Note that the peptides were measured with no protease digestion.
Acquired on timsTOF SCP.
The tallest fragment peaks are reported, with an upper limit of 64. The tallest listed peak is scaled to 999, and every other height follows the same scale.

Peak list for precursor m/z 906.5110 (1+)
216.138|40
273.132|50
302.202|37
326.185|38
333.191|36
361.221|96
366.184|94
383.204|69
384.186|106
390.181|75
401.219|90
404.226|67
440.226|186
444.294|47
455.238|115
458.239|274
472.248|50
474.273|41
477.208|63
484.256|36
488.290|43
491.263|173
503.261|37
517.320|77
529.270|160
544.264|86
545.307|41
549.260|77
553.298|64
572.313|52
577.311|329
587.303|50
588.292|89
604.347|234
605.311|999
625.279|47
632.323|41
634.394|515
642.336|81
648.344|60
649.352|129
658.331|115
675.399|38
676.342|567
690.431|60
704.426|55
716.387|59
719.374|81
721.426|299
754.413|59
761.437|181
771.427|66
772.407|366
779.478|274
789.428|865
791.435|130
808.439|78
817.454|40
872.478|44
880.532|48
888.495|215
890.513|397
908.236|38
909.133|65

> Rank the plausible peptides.
1. GQSKGFALV: very strong

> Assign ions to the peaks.
b(6) 605.311 | b(8) 789.428 | b(7) 676.342 | y(6) 634.394 | b(8)-NH3 772.407 | a(6) 577.311 | y(7) 721.426 | b(5) 458.239 | parent-H2O 888.495 | b(5)-H2O 440.226 | a(8) 761.437 | b(7)-H2O 658.331 | b(4)-NH3 384.186 | b(4) 401.219 | b(4)-H2O 383.204 | KGFA internal 404.226 | b(8)-H2O 771.427 | a(7) 648.344 | b(6)-H2O 587.303 | SK internal 216.138 | y(3) 302.202 | KGF internal 333.191

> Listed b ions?
b4, b5, b6, b7 and b8.

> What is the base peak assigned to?
At m/z 605.311: b(6), corresponding to the first 6 residues (GQSKGF), charge 1+.

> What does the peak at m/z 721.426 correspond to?
That's y(7) at m/z 721.426, in other words the last 7 residues (SKGFALV), charge 1+.

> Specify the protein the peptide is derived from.
Cleavage and polyadenylation specificity factor subunit 6 (CPSF6, Q16630), residues 121 to 129.